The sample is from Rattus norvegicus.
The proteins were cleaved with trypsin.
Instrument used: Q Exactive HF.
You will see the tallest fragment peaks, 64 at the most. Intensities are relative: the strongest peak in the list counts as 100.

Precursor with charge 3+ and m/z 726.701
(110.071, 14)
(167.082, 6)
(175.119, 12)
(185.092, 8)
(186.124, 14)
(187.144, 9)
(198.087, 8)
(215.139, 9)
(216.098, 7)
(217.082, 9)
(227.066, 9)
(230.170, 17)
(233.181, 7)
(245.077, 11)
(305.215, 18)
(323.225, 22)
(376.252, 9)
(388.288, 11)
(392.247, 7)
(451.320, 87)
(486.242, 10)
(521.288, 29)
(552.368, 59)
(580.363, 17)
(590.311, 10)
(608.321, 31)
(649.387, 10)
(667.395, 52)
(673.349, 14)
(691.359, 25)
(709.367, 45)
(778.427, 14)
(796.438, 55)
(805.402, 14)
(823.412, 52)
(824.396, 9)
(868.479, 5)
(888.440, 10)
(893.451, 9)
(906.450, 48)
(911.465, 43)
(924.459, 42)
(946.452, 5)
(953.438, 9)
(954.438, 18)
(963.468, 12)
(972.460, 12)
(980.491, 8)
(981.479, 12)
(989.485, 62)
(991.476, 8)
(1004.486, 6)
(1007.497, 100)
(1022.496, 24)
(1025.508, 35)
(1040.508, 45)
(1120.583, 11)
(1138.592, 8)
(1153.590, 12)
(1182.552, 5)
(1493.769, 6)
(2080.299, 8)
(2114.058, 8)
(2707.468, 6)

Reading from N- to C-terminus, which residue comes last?
That is lysine (K).

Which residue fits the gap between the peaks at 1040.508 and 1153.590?
The gap equals 113.082 and corresponds to leucine or isoleucine (L/I), which has a residue mass of 113.084.

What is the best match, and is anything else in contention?
(+304.21)-SESTNTTIEDEDTK(+304.21) (prob. 99%)

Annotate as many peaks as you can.
mz,ion
187.14,int TI-CO
198.09,int TN-H2O
215.14,int TI
216.10,int TN
217.08,int ES
227.07,int ED-H2O
245.08,int ED
305.22,whole tag
392.25,b(1)
451.32,y(1)
521.29,b(2)
552.37,y(2)
590.31,b(3)-H2O
608.32,b(3)
649.39,y(3)-H2O
667.40,y(3)
691.36,b(4)-H2O
709.37,b(4)
778.43,y(4)-H2O
796.44,y(4)
805.40,b(5)-H2O
823.41,b(5)
893.45,y(5)-H2O
906.45,b(6)-H2O
911.47,y(5)
924.46,b(6)
1007.50,b(7)-H2O
1022.50,y(6)-H2O
1025.51,b(7)
1040.51,y(6)
1120.58,b(8)-H2O
1138.59,b(8)
1153.59,y(7)

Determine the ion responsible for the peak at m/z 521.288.
For m/z 521.288, the assignment is b(2): the first 2 residues (SE), charge 1+.